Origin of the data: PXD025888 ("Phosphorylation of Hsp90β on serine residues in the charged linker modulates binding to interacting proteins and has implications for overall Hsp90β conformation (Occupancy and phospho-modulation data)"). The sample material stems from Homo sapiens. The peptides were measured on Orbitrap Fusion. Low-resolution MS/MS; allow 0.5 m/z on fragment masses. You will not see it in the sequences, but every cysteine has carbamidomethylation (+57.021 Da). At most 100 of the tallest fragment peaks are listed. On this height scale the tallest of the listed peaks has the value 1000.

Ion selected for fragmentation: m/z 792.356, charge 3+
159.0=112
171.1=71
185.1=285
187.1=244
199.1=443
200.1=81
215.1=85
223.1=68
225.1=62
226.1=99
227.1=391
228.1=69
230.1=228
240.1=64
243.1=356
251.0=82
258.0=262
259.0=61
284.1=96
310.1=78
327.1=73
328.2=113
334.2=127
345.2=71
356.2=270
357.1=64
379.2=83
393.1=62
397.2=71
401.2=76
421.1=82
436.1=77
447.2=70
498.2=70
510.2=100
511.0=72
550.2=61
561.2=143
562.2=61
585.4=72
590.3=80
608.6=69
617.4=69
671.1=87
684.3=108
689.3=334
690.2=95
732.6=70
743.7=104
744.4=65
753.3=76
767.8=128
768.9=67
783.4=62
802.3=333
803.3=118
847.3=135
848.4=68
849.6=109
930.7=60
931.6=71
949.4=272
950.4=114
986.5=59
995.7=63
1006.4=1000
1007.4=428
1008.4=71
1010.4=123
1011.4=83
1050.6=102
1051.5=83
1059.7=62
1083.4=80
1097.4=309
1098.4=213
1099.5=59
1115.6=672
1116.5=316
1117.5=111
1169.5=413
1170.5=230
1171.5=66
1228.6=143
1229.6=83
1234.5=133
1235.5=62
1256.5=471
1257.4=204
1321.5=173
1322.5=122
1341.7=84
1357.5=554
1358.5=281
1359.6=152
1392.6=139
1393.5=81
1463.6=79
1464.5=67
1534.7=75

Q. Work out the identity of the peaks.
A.
immonium W: 159.0
y1+: 185.1
a2+: 230.1
b2-H2O+: 240.1
b2+: 258.0
y5+: 684.3
y12++: 732.6
y13++: 767.8
y6+: 847.3
y6+ iso1: 848.4
y14++: 849.6
y16-H2O++: 986.5
y16++: 995.7
y7+: 1010.4
y7+ iso1: 1011.4
y17-H2O++: 1050.6
y17++: 1059.7
y8+: 1097.4
y8+ iso1: 1098.4
y9+: 1234.5
y9+ iso1: 1235.5
y10+: 1321.5
y10+ iso1: 1322.5
y11+: 1392.6
y11+ iso1: 1393.5
y12+: 1463.6
y12+ iso1: 1464.5
y13+: 1534.7

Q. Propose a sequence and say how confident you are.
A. AWQEYYAAASHSYYWNAQR[Label:13C(6)15N(4)] (confidence 99%)

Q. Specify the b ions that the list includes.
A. b2.

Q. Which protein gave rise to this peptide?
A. Probable ATP-dependent RNA helicase DDX20 (DDX20, Q9UHI6), residues 783 to 801.

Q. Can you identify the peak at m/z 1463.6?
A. At m/z 1463.6 the ion is y12+, which denotes the last 12 residues (AASHSYYWNAQR), charge 1+.